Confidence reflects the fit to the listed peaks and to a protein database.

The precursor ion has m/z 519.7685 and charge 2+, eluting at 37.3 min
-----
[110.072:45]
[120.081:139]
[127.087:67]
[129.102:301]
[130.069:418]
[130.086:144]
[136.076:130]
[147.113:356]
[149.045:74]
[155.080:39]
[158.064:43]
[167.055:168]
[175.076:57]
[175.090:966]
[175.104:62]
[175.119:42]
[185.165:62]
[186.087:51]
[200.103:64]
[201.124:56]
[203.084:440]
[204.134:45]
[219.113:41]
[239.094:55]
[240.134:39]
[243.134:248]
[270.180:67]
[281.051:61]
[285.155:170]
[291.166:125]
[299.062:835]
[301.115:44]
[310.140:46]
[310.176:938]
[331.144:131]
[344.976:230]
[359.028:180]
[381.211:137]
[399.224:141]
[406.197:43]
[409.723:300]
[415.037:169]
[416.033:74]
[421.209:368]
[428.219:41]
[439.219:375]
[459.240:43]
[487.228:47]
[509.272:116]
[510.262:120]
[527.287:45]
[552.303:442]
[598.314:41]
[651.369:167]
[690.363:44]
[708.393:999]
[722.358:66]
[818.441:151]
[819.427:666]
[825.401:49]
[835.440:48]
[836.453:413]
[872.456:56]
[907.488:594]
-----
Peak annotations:
147.11  y1
310.18  y2
439.22  y3
552.30  y4
651.37  y5
708.39  y6
836.45  y7
907.49  y8
203.08  b2
331.14  b3
129.10  y1-H2O
130.09  y1-NH3
421.21  y3-H2O
818.44  y7-H2O
819.43  y7-NH3
409.72  y7-H2O 2+
175.09  a2
186.09  int. QG
200.10  int. AQ
243.13  int. IE
270.18  int. GVI
285.16  int. QGV
399.22  int. GVIE
406.20  int. IEY
136.08  imm Y
Best match: MAQGVIEYK
Confidence in the match: 0.50
Competing matches: MAQGVLEYK, probability 0.50
Observed mass: 1037.522 Da

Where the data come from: The specimen is from Homo sapiens. The experiment used HCD for fragmentation.